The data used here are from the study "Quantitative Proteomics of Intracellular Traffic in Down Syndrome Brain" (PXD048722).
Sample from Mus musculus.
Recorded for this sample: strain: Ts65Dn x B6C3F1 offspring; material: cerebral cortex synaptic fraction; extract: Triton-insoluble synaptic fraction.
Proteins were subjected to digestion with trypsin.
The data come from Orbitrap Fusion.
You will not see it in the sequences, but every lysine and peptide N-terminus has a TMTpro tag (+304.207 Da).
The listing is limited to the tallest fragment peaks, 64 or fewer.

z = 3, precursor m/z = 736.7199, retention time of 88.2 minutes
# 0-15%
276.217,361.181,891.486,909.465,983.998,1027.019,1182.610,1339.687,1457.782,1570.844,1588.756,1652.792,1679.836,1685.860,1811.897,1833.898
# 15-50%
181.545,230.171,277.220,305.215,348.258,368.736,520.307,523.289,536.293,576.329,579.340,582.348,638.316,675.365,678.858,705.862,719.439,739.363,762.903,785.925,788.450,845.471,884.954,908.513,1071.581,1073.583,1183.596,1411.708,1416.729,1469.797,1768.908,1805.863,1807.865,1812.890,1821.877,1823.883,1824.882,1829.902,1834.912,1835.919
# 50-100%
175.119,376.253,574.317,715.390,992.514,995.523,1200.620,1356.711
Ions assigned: y9 at 1356.711, prec-CH4SO³⁺ at 715.390, y1 at 175.119, b1 at 376.253, b3-CH4SO at 574.317, y7 at 1200.620, y6 at 1071.581, a1 at 348.258, y3²⁺ at 368.736, y10 at 1469.797, whole tag at 305.215, y6²⁺ at 536.293, b4-CH4SO at 675.365, b6-CH4SO at 845.471, b4 at 739.363, y11²⁺ at 785.925, y13-CH4SO at 1768.908, b3 at 638.316, b8-CH4SO at 1073.583, y5 at 908.513, b2 at 523.289, y9²⁺ at 678.858, b5-CH4SO at 788.450, y7-NH3 at 1183.596, y3-NH3 at 719.439, y12 at 1685.860, y7-H2O at 1182.610, y5-NH3 at 891.486, y11 at 1570.844, b6 at 909.465, y9-NH3 at 1339.687
Leading candidate: AM[Oxidation]DTLGVEYGDKER (confidence 0.99)
Modified residues: oxidation on M2
Theoretical neutral mass: 2207.1389 Da
Precursor mass error: -0.5 ppm
Explained intensity: 58%
Bonds covered: 11 of 13
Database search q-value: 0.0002
Protein's organism: Mus musculus
Observed mass: 2207.138 Da
Residues the ladder does not order: G10-D11, K12-E13